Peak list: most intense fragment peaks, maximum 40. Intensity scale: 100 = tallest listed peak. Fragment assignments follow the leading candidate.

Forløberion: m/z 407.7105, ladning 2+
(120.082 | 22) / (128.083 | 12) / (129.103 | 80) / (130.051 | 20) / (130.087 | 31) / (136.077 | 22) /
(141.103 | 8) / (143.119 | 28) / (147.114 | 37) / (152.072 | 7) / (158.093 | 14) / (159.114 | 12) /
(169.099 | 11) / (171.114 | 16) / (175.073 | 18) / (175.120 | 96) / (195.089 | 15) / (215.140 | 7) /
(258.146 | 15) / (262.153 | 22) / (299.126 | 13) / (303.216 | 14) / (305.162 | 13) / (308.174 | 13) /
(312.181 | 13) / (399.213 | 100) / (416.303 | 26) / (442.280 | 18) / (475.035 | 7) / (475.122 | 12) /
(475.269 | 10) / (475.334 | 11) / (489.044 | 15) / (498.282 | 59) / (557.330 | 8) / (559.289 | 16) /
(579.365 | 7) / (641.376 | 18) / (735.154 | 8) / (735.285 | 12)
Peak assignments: no assignments
Putative peptide: no confident match
Measured neutral mass: 813.406 Da

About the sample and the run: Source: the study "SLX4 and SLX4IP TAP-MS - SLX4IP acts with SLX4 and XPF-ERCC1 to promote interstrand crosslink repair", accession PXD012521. Organism: Homo sapiens. Recorded for this sample: strain: HEK293T; material: cells; treatment: mitomycin C; dose: 100 ng/ml; time: 24 h; extract: tandem affinity purification (streptavidin and S-protein beads). Proteins were proteolysed with trypsin. Acquisition details: instrument Q Exactive, fragmentation HCD.